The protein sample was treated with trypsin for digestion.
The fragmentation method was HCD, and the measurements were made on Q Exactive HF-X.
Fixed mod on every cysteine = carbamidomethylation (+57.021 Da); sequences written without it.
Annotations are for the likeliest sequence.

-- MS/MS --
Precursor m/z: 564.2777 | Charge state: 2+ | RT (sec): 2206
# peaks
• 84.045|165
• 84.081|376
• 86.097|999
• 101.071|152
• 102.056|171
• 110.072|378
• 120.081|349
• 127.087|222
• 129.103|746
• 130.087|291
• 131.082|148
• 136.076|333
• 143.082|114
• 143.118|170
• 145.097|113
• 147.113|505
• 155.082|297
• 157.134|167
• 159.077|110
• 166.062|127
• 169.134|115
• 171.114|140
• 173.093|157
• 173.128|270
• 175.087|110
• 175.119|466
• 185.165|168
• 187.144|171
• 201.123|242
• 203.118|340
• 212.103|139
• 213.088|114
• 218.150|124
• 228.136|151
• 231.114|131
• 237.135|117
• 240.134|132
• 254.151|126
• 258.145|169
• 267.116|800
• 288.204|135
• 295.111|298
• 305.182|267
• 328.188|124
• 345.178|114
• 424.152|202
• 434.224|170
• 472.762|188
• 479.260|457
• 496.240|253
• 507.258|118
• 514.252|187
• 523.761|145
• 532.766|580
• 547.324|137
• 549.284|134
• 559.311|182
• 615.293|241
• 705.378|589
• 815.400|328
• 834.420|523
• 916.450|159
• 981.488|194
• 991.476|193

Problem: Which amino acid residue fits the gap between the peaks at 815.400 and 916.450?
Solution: The gap equals 101.050 and corresponds to threonine (T), which has a residue mass of 101.048.

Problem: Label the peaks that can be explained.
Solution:
- immonium L/I, 86.097
- y1, 175.119
- immonium Y, 136.076
- y6, 815.400
- b5-NH3, 496.240
- y4, 615.293
- y7, 916.450
- b2, 212.103
- y8 2+, 507.258

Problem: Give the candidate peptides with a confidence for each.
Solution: NPTSINYYR (prob. 99%)
Likely co-fragmented peptide: M(ox)FEGTLESAK [z=2] - y1 147.113, y2 218.150, b2 295.111, y3 305.182, b3 424.152, y4 434.224, y7 705.378, y8 834.420, y9 981.488